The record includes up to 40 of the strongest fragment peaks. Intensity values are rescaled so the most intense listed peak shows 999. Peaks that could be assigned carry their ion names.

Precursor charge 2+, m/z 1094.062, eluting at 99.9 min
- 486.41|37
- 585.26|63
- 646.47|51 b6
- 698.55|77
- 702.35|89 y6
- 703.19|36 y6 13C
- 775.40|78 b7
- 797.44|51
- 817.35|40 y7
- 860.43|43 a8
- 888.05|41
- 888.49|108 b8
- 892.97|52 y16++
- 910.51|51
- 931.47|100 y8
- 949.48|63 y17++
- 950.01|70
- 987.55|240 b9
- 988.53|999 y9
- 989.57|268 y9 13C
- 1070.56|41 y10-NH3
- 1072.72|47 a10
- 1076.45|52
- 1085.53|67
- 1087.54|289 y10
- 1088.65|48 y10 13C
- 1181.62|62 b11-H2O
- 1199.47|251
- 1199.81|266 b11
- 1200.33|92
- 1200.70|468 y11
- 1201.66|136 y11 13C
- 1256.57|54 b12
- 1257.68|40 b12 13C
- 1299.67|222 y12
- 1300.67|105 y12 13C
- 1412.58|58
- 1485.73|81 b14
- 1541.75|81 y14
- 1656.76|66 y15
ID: SSDIKDEIVLVGNDINNVSR
Estimated confidence: confident
Modified residues: none
Backbone bonds with an ion: 12 of 19
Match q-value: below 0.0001
From protein: Large ribosomal subunit protein uL6 alpha-beta domain-containing protein (AB1Y20_003292, A0AB34JEE3)
Organism: Prymnesium parvum
Observed mass: 2186.109 Da
Order taken from the database: S1-D3, I15-R20

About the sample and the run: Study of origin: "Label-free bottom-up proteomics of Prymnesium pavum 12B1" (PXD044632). Taxon: Prymnesium parvum. Conditions of this sample: strain: 12B1; material: lyophilized cell pellet; extract: tryptic peptides (urea/SDS lysate). The proteins were cleaved with trypsin. The instrument was Orbitrap Fusion, and the fragmentation method was CID. Expect fragment mass errors of up to 0.5 m/z.